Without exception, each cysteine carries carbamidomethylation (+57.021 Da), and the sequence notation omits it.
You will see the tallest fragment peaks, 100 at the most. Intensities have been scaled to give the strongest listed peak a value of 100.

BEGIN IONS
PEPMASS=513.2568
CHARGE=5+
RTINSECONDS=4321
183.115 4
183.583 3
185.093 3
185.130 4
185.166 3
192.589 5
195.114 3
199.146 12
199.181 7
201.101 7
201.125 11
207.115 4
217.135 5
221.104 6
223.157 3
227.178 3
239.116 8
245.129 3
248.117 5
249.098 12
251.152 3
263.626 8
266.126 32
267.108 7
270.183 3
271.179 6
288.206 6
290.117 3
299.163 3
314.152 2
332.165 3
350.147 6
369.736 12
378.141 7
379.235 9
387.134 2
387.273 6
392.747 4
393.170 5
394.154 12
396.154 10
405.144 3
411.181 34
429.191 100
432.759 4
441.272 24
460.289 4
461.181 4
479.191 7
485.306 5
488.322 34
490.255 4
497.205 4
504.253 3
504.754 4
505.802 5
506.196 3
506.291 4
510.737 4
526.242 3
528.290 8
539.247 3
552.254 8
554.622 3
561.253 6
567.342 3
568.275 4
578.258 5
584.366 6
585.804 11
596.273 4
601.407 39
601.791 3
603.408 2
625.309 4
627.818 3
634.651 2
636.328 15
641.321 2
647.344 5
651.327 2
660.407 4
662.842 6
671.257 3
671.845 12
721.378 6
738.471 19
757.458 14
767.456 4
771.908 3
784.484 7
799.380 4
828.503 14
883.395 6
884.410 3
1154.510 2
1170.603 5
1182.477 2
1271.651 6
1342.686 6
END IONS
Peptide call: HQYPVEEHTVATDD(-h2o)GYHLTVLR
Match confidence: moderate
Could also be: HQYPVEEHTVATD(-h2o)DGYHLTVLR - very low
Protein match: Egg-specific protein (693022, Q17219)
Protein positions: 199-220
Protein's organism: Bombyx mori
Fragment assignments, assuming the first:
int. TV-H2O	183.115
int. TV	201.125
int. HT-H2O	221.104
int. HL-CO	223.157
int. HT	239.116
b2-H2O	248.117
b2-NH3	249.098
int. HL	251.152
b4++	263.626
b2	266.126
y2-NH3	271.179
y2	288.206
y6++	369.736
int. EEH-H2O	378.141
y3	387.273
int. EEH	396.154
b3-H2O	411.181
b3	429.191
y4	488.322
int. EEHT	497.205
b8++	510.737
b4	526.242
y9++	528.290
b9-H2O++	552.254
b9++	561.253
y10++	585.804
y5	601.407
b10-H2O++	601.791
b5	625.309
y11-NH3++	627.818
y11++	636.328
parent++++	641.321
y12-H2O++	662.842
y12++	671.845
y13++	721.378
y6	738.471
y14++	771.908
b7	883.395
y10	1170.603
y11	1271.651
y12	1342.686

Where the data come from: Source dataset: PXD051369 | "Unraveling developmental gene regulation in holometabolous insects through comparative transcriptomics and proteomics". Species sampled: Bombyx mori. The sample: material: whole animal; time: egg, freshly laid (white); stage: egg. Protein digestion was performed with trypsin. Fragment spectra were generated by HCD and measured on Orbitrap Exploris 480.